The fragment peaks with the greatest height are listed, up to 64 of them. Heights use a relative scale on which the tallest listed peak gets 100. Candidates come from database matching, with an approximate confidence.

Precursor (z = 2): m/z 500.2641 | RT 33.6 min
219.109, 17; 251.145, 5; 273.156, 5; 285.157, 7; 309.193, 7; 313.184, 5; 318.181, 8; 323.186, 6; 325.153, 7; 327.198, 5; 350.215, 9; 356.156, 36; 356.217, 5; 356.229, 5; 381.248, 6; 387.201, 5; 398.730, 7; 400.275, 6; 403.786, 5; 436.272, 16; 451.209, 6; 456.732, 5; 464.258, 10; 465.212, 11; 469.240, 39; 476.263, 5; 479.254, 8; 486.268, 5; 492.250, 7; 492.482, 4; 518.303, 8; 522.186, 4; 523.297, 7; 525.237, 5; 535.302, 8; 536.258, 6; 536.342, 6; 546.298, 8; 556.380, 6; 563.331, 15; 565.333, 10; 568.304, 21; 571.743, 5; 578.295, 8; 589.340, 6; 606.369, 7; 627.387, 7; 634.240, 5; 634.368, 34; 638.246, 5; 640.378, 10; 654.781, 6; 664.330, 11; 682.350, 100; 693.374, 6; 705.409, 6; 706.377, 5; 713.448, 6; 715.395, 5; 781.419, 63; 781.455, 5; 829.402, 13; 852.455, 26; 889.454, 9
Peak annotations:
356.156 y3
469.240 y4
568.304 y5
682.350 y6
781.419 y7
852.455 y8
318.181 b3
285.157 AVN internal
313.184 VNV internal
350.215 VLH internal
464.258 NVLH internal
Likeliest peptide: FAVNVLHAE, probability 0.99
Mods: none
Monoisotopic mass: 998.5185 Da
Precursor mass error: -4.9 ppm
Intensity explained: 45%
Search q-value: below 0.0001
Source protein: FMN reductase (CCNA_02358, A0A0H3CAG3)
Protein's organism: Caulobacter vibrioides

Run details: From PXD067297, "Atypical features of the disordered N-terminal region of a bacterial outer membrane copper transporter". Sample organism: Caulobacter vibrioides NA1000. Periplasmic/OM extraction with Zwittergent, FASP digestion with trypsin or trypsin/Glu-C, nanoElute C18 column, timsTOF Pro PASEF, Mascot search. Conditions of this sample: strain: NA1000; medium: PYE. Proteins were cut into peptides with trypsin. Instrument = timsTOF Pro.